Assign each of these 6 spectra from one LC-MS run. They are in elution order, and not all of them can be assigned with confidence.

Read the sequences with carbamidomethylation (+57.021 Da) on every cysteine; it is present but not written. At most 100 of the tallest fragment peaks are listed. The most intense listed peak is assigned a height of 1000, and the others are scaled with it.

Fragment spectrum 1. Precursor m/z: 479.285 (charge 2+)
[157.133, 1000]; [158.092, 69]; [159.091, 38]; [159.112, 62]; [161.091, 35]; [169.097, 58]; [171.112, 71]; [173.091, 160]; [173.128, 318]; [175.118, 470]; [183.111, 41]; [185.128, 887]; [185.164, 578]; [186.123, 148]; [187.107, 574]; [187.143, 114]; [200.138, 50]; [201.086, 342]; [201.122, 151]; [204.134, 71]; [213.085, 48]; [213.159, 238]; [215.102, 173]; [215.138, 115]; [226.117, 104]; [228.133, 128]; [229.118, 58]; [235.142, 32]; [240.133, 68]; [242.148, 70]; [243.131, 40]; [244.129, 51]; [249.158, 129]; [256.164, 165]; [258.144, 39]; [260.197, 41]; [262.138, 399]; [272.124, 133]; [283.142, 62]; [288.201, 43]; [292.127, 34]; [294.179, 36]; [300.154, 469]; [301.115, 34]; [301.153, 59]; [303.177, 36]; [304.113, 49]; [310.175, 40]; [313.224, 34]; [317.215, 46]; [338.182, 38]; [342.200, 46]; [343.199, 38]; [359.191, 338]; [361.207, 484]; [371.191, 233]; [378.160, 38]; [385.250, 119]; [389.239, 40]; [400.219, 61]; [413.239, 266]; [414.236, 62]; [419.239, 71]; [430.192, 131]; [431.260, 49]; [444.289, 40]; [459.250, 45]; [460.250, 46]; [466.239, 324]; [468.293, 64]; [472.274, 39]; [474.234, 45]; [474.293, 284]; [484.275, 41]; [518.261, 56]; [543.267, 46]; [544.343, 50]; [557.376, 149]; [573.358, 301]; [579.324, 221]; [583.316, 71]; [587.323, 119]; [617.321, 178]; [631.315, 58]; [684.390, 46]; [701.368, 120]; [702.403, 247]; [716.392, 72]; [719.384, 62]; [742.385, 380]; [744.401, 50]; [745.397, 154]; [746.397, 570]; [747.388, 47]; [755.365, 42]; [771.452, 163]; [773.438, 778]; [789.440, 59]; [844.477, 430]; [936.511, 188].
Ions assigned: 262.14 y2 +DK, 361.21 y3 +V, 474.29 y4 +I, 573.36 y5 +V, 702.40 y6 +E, 773.44 y7 +A, 844.48 y8 +A, 185.13 b2 +LA, 256.16 b3 +A, 484.28 b5 +EV, 244.13 y2-18, 343.20 y3-18, 684.39 y6-18, 157.13 a2, 272.12 internal AAE, 300.15 internal AEV, 342.20 internal EVI, 371.19 internal AAEV, 413.24 internal AEVI
Peptide candidates:
1) LAAEVIVDK 0.98
Mods: none
Calculated monoisotopic mass: 956.5542 Da

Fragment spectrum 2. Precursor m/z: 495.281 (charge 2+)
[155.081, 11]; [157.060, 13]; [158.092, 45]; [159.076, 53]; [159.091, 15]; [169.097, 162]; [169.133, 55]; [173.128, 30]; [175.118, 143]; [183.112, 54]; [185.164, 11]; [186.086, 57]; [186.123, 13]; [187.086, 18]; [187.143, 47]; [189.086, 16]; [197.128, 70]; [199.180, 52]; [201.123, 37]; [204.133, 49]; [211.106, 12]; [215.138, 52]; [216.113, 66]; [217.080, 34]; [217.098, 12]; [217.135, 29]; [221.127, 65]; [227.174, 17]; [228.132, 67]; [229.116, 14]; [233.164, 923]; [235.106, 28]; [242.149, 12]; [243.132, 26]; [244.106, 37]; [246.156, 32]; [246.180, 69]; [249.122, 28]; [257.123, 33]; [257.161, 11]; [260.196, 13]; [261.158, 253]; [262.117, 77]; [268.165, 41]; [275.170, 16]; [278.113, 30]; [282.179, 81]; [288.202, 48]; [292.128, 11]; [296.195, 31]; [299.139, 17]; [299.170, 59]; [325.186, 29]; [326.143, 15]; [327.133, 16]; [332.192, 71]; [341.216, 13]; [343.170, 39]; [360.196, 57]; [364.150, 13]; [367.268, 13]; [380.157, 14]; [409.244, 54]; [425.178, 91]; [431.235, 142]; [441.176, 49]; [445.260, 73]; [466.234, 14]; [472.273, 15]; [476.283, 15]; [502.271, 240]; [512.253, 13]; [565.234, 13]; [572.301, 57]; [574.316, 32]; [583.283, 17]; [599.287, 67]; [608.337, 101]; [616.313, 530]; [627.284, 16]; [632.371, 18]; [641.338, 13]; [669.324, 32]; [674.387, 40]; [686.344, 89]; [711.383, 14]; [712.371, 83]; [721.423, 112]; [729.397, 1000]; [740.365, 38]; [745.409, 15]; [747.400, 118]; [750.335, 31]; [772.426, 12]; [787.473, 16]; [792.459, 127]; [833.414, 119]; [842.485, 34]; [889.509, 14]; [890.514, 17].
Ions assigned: 175.12 y1 +R, 246.16 y2 +A, 360.20 y3 +N, 431.24 y4 +A, 502.27 y5 +A, 616.31 y6 +N, 729.40 y7 +L, 842.49 y8 +I, 261.16 b2 +FI, 158.09 y1-17, 343.17 y3-17, 599.29 y6-17, 712.37 y7-17, 233.16 a2, 186.09 internal NA, 199.18 internal IL-28, 227.17 internal IL, 228.13 internal LN, 257.12 internal NAA, 299.17 internal LNA, 341.22 internal ILN
Peptide candidates:
1) FILNAANAR 0.99
Mods: none
Calculated monoisotopic mass: 988.5454 Da

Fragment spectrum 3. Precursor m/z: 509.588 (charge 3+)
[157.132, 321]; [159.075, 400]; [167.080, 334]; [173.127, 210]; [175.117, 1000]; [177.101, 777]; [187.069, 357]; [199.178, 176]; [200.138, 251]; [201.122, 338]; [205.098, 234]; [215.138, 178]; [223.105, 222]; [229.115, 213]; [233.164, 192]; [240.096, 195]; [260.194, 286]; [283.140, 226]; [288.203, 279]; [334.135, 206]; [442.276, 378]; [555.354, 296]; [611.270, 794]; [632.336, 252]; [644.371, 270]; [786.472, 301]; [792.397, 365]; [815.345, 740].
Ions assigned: nothing assigned
Peptide candidates: no reliable match

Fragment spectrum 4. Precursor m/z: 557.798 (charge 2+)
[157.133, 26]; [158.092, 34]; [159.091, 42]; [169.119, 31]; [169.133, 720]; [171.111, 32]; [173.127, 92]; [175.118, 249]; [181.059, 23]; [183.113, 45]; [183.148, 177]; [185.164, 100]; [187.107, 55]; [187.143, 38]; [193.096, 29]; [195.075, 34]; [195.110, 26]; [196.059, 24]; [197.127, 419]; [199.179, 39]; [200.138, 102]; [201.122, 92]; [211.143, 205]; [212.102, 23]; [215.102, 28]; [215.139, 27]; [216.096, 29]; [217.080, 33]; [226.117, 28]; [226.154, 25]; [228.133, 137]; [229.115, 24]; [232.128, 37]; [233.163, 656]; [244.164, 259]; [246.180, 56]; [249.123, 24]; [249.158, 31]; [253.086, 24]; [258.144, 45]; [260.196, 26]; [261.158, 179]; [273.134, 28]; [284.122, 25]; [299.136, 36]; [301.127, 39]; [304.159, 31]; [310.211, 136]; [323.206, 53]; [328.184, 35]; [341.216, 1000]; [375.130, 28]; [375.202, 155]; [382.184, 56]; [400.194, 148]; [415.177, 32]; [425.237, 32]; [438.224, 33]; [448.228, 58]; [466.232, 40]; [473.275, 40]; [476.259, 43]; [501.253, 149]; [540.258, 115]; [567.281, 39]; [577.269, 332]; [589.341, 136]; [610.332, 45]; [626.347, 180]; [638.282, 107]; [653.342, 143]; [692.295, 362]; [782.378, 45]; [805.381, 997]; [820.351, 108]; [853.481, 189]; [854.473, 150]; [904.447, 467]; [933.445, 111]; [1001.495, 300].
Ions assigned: nothing assigned
Peptide candidates: unidentified

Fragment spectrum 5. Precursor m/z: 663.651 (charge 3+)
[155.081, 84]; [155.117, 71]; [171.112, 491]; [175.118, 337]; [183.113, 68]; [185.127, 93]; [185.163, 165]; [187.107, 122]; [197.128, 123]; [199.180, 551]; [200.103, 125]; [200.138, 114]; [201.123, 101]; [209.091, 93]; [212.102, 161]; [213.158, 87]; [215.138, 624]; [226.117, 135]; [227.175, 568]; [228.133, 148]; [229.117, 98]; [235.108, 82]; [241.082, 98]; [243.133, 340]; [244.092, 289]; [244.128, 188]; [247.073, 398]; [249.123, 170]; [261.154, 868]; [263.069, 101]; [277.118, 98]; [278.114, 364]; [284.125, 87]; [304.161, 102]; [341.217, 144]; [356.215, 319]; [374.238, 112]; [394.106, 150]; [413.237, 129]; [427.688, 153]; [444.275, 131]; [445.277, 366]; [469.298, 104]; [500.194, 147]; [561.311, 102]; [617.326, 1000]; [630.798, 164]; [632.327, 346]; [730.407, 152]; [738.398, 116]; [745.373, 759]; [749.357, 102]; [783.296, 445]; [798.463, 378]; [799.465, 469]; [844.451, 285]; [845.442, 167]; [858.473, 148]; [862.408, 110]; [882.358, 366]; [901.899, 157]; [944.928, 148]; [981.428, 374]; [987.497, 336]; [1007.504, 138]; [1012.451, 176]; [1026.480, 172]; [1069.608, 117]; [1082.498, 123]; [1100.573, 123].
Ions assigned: nothing assigned
Peptide candidates: unknown

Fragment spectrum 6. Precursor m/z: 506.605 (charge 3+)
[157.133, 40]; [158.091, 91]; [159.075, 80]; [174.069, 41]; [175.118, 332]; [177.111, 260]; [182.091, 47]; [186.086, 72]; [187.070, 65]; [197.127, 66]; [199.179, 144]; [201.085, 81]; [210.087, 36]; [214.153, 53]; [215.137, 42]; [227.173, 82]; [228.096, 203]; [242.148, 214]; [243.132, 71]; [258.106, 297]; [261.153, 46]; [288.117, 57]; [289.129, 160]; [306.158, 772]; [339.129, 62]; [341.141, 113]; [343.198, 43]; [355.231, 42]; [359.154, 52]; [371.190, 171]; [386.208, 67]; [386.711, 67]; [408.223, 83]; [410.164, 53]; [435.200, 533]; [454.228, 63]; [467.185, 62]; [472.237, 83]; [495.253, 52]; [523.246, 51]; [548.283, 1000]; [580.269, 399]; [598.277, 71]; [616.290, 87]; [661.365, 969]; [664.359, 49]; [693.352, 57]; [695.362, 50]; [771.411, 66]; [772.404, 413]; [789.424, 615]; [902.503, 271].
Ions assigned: 175.12 y1 +R, 306.16 y2 +M, 435.20 y3 +E, 548.28 y4 +L, 661.37 y5 +L, 789.42 y6 +Q, 902.50 y7 +L, 616.29 b7, 158.09 y1-17, 289.13 y2-17, 771.41 y6-18, 772.40 y6-17, 386.21 y6-18(2+), 228.10 b3-18, 598.28 b7-18, 159.08 internal TG, 187.07 internal GE, 199.18 internal LL-28, 201.09 internal EA, 214.15 internal LQ-28, 215.14 internal LE-28, 227.17 internal LL, 242.15 internal LQ, 243.13 internal LE, 258.11 internal GEA, 288.12 internal TGE, 355.23 internal LLQ, 359.15 internal TGEA, 371.19 internal GEAL, 386.71 y6-18(2+) 13C
Peptide candidates:
1) GSTGEALLQLLEMR 0.99
Mods: none
Calculated monoisotopic mass: 1516.7919 Da

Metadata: The protease here was trypsin. MS instrument: Q Exactive.